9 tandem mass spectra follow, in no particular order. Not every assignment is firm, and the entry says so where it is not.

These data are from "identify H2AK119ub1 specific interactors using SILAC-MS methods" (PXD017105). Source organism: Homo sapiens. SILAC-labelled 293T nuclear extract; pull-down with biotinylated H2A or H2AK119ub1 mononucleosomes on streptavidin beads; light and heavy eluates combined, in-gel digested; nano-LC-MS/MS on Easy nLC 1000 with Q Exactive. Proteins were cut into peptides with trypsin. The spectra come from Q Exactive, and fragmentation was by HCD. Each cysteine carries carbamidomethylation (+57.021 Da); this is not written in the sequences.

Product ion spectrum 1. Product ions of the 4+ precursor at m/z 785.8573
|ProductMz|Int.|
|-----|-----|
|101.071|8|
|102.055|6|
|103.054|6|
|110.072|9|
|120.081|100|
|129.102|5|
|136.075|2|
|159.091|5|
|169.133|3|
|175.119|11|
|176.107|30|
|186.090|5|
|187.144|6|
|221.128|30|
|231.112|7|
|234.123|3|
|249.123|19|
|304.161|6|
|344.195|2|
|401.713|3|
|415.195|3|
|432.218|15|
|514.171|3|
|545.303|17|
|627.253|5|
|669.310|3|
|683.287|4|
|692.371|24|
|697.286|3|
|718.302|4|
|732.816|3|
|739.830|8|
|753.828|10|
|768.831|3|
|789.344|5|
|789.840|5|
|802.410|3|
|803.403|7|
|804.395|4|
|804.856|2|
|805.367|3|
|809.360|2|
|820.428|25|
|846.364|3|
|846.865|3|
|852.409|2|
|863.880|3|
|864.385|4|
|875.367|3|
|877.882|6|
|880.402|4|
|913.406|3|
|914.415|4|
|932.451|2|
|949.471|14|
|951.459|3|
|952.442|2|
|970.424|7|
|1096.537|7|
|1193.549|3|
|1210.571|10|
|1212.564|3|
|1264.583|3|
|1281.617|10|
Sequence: unassigned

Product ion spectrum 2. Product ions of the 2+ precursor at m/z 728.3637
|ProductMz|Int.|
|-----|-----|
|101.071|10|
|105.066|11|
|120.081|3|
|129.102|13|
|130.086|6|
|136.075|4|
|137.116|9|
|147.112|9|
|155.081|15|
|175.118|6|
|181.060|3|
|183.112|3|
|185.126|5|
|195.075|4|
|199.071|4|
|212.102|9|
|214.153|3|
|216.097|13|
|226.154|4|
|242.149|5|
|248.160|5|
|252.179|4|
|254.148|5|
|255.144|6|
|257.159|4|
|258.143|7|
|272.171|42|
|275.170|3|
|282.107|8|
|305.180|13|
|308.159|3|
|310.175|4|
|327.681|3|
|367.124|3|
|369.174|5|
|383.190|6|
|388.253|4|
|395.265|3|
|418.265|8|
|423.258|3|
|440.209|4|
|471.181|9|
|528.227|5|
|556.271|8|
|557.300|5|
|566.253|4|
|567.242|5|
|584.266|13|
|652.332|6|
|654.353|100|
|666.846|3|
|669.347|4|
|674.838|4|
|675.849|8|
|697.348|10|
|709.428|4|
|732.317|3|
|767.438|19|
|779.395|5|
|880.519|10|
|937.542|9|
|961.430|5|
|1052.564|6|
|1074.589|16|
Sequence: not identified

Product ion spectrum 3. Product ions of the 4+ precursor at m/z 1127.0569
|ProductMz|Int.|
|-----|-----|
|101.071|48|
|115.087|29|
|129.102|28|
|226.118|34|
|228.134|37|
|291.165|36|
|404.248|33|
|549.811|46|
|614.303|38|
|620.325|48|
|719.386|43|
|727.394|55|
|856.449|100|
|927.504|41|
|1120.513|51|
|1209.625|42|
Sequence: not identified

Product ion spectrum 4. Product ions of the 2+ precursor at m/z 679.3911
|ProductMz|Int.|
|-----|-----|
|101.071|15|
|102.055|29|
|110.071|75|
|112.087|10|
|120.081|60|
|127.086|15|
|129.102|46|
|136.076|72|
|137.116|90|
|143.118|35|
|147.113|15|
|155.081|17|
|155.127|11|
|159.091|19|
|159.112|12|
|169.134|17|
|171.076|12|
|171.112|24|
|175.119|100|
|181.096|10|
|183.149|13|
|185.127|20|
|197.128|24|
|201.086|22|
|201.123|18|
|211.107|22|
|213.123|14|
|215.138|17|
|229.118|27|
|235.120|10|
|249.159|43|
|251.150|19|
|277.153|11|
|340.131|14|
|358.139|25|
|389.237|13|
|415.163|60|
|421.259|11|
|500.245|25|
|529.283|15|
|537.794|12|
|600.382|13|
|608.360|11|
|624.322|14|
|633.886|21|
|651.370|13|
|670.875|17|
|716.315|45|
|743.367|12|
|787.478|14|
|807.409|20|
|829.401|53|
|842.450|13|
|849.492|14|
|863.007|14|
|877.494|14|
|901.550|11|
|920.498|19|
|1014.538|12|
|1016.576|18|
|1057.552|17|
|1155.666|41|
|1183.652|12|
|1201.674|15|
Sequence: unassigned

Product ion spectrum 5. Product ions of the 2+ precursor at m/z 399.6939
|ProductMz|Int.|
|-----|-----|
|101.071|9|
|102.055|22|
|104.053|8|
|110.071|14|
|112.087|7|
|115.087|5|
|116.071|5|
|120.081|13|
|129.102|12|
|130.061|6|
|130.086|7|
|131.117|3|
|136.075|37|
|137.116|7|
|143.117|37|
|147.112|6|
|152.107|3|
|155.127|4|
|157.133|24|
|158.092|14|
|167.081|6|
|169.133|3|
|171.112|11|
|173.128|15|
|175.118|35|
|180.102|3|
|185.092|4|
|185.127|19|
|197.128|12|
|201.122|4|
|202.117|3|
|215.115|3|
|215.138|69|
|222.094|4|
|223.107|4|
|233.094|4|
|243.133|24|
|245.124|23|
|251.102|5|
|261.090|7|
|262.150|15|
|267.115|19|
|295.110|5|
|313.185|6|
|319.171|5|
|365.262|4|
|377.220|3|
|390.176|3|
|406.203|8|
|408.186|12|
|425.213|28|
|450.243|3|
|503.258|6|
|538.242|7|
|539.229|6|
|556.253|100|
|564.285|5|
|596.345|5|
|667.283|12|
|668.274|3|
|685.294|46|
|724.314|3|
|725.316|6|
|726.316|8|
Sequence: no reliable match

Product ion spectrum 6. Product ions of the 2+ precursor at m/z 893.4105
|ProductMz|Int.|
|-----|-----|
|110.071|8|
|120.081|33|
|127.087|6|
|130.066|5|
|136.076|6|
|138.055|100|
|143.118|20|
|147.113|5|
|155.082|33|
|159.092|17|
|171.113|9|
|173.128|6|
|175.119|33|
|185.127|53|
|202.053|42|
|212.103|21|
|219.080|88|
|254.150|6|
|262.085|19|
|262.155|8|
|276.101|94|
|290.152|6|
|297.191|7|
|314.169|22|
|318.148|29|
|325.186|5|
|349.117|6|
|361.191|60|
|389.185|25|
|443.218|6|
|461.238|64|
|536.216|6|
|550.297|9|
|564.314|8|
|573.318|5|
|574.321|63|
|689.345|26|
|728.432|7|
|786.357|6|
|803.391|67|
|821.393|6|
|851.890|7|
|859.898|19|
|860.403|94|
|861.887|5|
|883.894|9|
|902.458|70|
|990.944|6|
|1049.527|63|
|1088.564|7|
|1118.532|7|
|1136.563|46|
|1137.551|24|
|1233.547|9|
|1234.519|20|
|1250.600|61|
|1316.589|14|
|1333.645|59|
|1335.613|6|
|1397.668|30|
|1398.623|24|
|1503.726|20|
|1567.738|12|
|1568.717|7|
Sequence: not identified

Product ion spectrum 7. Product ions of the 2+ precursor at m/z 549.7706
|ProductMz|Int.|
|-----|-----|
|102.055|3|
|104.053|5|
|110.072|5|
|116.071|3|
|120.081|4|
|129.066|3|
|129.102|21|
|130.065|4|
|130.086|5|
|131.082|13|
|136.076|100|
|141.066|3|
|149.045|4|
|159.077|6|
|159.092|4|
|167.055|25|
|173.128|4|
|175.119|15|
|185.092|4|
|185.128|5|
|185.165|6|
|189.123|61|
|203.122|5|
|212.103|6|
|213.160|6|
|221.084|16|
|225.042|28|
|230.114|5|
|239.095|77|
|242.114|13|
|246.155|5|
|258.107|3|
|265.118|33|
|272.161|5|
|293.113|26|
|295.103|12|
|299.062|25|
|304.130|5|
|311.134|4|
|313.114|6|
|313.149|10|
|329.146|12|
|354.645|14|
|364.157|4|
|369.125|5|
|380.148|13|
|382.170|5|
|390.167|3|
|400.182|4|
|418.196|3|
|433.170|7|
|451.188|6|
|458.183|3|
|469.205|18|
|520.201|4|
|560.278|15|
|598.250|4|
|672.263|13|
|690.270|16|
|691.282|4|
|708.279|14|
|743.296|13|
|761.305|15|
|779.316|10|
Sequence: not identified

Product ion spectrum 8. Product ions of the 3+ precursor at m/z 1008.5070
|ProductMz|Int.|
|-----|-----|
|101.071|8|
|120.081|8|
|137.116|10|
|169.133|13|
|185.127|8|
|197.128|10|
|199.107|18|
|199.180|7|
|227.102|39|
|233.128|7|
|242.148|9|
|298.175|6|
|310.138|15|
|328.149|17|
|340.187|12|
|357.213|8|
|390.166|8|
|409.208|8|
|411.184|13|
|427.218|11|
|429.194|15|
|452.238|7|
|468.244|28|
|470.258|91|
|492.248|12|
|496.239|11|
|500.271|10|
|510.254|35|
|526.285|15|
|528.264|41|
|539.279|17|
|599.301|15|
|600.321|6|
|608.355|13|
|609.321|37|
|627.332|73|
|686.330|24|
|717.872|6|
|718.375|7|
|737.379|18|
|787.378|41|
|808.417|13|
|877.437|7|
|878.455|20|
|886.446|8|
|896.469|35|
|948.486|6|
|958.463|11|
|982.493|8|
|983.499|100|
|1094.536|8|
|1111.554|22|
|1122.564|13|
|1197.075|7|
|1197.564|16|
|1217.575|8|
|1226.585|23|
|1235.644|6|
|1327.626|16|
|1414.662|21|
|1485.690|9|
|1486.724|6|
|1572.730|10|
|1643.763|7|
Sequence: no reliable match

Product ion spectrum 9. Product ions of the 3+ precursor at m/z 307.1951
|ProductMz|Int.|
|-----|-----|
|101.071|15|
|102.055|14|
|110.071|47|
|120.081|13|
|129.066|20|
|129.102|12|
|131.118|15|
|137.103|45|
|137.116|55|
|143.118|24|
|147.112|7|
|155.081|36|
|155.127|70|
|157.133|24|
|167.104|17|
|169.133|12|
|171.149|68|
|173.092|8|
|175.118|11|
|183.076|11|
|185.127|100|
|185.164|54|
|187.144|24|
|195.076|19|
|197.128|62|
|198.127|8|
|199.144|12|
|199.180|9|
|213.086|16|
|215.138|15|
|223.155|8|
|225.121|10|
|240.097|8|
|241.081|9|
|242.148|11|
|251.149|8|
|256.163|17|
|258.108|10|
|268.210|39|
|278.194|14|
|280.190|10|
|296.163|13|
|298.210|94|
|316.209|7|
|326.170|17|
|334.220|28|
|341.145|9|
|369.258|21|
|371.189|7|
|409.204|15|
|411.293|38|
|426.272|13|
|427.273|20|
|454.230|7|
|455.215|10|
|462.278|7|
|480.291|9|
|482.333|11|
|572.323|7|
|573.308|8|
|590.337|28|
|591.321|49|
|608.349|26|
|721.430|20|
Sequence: unknown